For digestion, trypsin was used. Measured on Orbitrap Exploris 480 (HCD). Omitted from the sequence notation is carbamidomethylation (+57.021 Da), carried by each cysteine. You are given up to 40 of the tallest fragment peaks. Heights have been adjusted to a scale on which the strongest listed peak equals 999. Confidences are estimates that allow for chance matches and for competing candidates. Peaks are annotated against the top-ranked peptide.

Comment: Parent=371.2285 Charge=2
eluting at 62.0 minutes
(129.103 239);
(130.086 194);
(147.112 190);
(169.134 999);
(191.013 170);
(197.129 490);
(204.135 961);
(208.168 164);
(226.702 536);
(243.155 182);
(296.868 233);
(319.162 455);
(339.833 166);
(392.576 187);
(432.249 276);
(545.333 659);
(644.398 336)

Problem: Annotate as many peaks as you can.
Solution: a2 = 169.134 | y2 = 204.135 | y5 = 545.333 | b2 = 197.129 | y3 = 319.162 | y6 = 644.398 | y4 = 432.249 | y1-H2O = 129.103 | y1-NH3 = 130.086 | y1 = 147.112

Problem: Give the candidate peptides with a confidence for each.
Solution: PVILDGK (almost certain)